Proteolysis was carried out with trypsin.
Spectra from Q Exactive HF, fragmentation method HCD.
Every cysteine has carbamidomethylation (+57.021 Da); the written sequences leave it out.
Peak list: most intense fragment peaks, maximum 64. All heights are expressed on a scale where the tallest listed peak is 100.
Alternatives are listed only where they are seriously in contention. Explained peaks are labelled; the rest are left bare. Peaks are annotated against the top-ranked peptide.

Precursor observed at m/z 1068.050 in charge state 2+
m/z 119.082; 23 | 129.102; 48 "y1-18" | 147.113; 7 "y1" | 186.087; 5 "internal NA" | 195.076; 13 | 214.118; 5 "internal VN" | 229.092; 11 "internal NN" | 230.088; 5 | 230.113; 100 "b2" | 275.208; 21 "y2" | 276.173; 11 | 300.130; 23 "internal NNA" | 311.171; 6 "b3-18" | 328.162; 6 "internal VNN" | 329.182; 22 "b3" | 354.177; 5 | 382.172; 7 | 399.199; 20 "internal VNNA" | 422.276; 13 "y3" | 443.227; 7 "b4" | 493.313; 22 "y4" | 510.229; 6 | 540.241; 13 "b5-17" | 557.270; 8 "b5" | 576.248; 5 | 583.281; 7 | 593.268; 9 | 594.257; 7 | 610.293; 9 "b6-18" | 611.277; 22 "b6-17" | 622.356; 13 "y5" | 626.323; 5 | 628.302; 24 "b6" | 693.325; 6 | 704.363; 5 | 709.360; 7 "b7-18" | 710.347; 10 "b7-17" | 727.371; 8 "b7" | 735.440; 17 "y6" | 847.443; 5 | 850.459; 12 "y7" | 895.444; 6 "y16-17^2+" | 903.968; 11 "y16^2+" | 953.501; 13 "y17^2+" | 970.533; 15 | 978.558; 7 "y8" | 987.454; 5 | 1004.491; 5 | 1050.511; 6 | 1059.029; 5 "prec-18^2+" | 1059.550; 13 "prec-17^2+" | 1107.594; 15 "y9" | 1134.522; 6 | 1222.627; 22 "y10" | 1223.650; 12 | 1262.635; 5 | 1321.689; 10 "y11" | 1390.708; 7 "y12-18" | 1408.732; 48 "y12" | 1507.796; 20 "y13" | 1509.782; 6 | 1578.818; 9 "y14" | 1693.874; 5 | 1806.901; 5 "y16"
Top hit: TQVNNAVSVDEKDIEAFKK [near certain]
Formula: C92H151N25O33; Share of listed intensity explained: 78%; Order taken from the database: T1-Q2